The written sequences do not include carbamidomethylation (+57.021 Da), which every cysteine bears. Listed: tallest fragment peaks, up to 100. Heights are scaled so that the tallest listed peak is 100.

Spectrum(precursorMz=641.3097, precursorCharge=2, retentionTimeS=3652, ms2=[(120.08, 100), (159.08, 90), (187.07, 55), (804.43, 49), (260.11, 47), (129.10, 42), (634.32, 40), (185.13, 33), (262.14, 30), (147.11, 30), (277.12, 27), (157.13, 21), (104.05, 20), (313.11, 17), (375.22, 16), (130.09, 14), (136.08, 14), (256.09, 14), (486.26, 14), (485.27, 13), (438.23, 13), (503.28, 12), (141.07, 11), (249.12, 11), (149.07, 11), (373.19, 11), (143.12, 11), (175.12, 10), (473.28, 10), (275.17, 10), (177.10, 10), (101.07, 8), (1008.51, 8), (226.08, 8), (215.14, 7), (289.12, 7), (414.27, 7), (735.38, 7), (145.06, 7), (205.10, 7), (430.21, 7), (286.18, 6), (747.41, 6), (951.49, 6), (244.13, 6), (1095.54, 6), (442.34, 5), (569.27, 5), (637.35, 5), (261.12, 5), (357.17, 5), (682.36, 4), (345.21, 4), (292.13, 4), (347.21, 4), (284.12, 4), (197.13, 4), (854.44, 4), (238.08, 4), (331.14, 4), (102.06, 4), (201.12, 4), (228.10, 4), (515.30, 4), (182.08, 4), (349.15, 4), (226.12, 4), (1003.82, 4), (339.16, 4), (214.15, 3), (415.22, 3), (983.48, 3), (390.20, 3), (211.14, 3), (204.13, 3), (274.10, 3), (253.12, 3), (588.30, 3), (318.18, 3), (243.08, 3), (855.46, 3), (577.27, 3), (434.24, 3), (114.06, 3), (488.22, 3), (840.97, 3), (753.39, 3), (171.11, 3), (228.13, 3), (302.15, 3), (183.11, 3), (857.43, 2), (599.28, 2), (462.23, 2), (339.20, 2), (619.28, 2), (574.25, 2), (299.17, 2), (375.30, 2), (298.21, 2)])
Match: DASGFGIMQIDK 0.99
Monoisotopic mass: 1280.6071 Da
Matched intensity: 66%
Bonds covered: 10 of 11
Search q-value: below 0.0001
Precursor neutral mass: 1280.605 Da
Residues the ladder does not order: D1-A2
Fragment assignments: imm. Q (101.07), imm. M (104.05), imm. F (120.08), y1-H2O (129.10), y1-NH3 (130.09), int GI-CO (143.12), int SG (145.06), y1 (147.11), a2 (159.08), int GI (171.11), int GF-CO (177.10), b2 (187.07), int GF (205.10), y2-H2O (244.13), b3-H2O (256.09), int MQ (260.11), y2 (262.14), b3 (274.10), int SGF (292.13), int GIM (302.15), b4-H2O (313.11), int FGI (318.18), int SGFG (349.15), int QID (357.17), int IMQ (373.19), y3 (375.22), int GIMQ (430.21), y4-H2O (485.27), y4-NH3 (486.26), int MQID (488.22), y4 (503.28), y5 (634.32), y6 (747.41), y7 (804.43), y8 (951.49), y9 (1008.51), y10 (1095.54)

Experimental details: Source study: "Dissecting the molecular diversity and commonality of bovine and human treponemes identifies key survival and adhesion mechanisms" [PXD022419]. The sample: material: cell pellet. enzyme=trypsin. MS/MS acquired on Q Exactive.